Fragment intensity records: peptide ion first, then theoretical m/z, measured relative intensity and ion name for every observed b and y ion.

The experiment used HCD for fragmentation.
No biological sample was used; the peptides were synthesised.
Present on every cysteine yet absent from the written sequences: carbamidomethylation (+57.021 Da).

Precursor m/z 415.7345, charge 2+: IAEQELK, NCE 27
147.1128 4 "y1";
185.1284 21 "b2";
260.1969 8 "y2";
314.1711 1 "b3";
323.6740 1 "y5++";
359.1925 1 "y6++";
389.2395 3 "y3";
442.2296 1 "b4";
517.2980 8 "y4";
571.2722 4 "b5";
646.3406 55 "y5";
684.3563 1 "b6";
717.3777 100 "y6"

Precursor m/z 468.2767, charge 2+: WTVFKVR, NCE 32
175.1190 23 "y1";
274.1874 15 "y2";
275.1790 7 "y4++";
288.1343 19 "b2";
324.7132 9 "y5++";
375.2371 15 "y6++";
387.2027 1 "b3";
402.2823 22 "y3";
549.3508 81 "y4";
648.4191 100 "y5";
749.4669 77 "y6"

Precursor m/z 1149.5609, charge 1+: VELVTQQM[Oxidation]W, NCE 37
205.0972 19 "y1";
229.1183 100 "b2";
342.2024 52 "b3";
352.1326 17 "y2";
441.2708 6 "b4";
480.1911 2 "y3";
542.3184 3 "b5";
670.3770 2 "b6";
798.4356 1 "b7"

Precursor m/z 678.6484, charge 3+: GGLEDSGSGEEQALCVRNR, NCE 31
115.0502 2 "b2";
175.1190 13 "y1";
228.1343 26 "b3";
357.1768 7 "b4";
444.7452 3 "y7++";
472.2038 3 "b5";
508.7745 8 "y8++";
573.2958 10 "y9++";
637.8171 4 "y10++";
666.3279 27 "y11++";
709.8439 23 "y12++";
738.3546 59 "y13++";
781.8706 79 "y14++";
839.3841 100 "y15++";
903.9054 54 "y16++"

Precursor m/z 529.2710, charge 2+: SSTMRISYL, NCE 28
132.1019 40 "y1";
175.0713 28 "b2";
276.1190 3 "b3";
295.1652 34 "y2";
382.1920 6 "b7++";
382.1973 6 "y3";
442.2390 3 "y7++";
495.2813 4 "y4";
563.2606 27 "b5";
651.3824 29 "y5";
676.3447 14 "b6";
763.3767 39 "b7";
782.4229 58 "y6";
883.4706 100 "y7";
926.4400 36 "b8";
970.5026 8 "y8"